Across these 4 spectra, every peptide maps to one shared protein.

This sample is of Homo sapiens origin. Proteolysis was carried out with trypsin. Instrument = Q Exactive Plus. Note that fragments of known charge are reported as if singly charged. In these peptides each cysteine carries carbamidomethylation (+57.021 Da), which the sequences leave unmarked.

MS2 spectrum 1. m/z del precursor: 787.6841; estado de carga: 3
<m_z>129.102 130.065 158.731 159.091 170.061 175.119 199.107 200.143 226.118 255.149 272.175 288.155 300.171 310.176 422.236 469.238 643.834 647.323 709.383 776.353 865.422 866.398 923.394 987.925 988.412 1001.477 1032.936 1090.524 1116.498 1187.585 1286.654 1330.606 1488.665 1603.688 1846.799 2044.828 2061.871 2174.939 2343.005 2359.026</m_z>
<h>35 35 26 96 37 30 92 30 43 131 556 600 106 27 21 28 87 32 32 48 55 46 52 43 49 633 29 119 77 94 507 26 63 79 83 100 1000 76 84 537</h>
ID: WISENQDSADVDPQEHSFTR
Confidence: confident, 99%
Next best: none in contention
Fragment ions:
2061.871  y18
1001.477  y8
272.175  a2
300.171  b2
2044.828  y18-NH3
159.091  immonium W
1603.688  y14
1116.498  y9
2174.939  y19
1488.665  y13
923.394  y16++
776.353  y6
866.398  y15++
226.118  internal-PQ
987.925  y17++
647.323  y5
175.119  y1
1330.606  y11

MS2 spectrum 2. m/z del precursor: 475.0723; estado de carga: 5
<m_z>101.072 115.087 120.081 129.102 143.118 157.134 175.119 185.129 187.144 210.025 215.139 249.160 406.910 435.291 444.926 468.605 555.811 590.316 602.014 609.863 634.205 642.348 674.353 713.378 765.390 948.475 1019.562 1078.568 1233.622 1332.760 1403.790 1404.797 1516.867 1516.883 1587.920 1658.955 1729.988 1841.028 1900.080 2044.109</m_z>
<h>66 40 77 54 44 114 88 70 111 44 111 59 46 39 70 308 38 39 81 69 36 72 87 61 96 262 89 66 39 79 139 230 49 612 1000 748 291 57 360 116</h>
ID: ITLGEQAAALANPHDRVVALRR
Confidence: confident, 99%
Next best: none in contention
Fragment ions:
1587.920  y14
1658.955  y15
1516.883  y13
468.605  y12+++
1729.988  y16
1404.797  y12 iso1
1403.790  y12
2044.109  y19
157.134  internal-AL-CO
215.139  b2
187.144  a2
175.119  y1
1332.760  y11
642.348  b6
185.129  internal-AL
444.926  y11+++
609.863  y10++
101.072  immonium Q
713.378  b7
1841.028  y17-NH3
406.910  y10+++
435.291  y7++

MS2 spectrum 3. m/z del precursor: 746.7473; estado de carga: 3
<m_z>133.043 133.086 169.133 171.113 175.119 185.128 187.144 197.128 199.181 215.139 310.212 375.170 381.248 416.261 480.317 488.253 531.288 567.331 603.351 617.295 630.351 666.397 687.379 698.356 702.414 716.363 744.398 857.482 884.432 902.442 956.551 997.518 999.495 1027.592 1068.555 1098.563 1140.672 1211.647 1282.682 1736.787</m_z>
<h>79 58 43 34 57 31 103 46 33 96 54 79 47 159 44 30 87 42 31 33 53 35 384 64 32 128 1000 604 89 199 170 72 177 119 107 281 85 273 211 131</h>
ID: TLCIEVWPVLAVIGGVDAGLR
Confidence: confident, 99%
Next best: none in contention
Fragment ions:
744.398  y8
857.482  y9
687.379  y7
1098.563  b9
1211.647  b10
1282.682  b11
902.442  b7
999.495  b8
956.551  y10
416.261  y4
716.363  b6
1027.592  y11
187.144  a2
215.139  b2
884.432  b7-H2O
531.288  y5
1140.672  y12
133.043  immonium C(cam)
375.170  b3
698.356  b6-H2O
175.119  y1
310.212  internal-PVL
630.351  y6
381.248  internal-PVLA
197.128  b2-H2O
480.317  internal-PVLAV
171.113  internal-AV
617.295  b5
185.128  internal-LA
488.253  b4

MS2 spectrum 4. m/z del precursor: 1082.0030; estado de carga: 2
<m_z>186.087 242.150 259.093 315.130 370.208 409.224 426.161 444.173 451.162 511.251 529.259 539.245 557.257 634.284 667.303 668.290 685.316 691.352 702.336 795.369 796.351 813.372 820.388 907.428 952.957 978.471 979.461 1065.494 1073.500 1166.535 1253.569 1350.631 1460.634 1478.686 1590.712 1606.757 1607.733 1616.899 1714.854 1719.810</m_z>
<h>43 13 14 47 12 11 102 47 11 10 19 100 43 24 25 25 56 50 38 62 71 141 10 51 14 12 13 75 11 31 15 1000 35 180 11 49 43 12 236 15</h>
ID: EEGQLQQPSTSASEGGGLMTR
Confidence: confident, 99%
Next best: none in contention
Fragment ions:
1350.631  y14
1478.686  y15
813.372  b7
426.161  b4-H2O
539.245  b5-H2O
1065.494  y11
796.351  b7-NH3
795.369  b7-H2O
685.316  b6
907.428  y9
691.352  y7
1606.757  y16
444.173  b4
315.130  internal-EGQ
557.257  b5
186.087  internal-GQ
1166.535  y12
668.290  b6-NH3
667.303  b6-H2O
529.259  a5
1719.810  y17
1253.569  y13
952.957  y19++
259.093  b2
979.461  b9-H2O
242.150  internal-QL
370.208  internal-QLQ
978.471  y10
1073.500  p-NH3++
820.388  y8

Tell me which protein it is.
Probable E3 ubiquitin-protein ligase HERC1 (HERC1, Q15751).